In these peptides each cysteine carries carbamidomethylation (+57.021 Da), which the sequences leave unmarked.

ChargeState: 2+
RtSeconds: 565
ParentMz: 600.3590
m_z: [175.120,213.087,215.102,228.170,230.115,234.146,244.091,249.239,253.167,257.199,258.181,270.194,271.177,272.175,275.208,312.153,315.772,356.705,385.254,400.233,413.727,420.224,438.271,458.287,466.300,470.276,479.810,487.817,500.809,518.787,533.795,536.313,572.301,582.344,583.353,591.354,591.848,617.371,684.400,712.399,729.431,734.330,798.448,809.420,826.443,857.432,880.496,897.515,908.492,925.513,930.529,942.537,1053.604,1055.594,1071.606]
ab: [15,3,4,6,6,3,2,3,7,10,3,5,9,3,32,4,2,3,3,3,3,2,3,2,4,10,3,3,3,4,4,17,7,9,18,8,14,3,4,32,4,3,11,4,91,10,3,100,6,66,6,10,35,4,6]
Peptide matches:
  LRAEIENVKK - very strong, 99%
Modified residues: none; Elemental formula: C52H94N16O16; Calculated mass: 1198.7034 Da; Mass error: +0.1 ppm; Explained intensity: 75%; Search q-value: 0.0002; Residues whose order the peaks leave open: L1-R2, A3-E4
Annotated peaks:
ion	m/z
int. VK	228.170
b2-NH3	253.167
y2-H2O	257.199
y2-NH3	258.181
b2	270.194
y2	275.208
b6 2+	356.705
b7 2+	413.727
b4	470.276
b9-NH3 2+	518.787
b5	583.353
prec-H2O 2+	591.354
prec-NH3 2+	591.848
y5	617.371
b6	712.399
a7	798.448
b7-NH3	809.420
b7	826.443
a8	897.515
b8-NH3	908.492
b8	925.513
y8	930.529
b9	1053.604

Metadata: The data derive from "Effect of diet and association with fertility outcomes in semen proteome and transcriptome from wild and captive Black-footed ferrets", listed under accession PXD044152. Biological source: Mustela nigripes. Conditions of this sample: material: semen (pooled by diet group); method: C18 nanoLC 60 min, Orbitrap Exploris 480, data-dependent acquisition. Digestion: trypsin.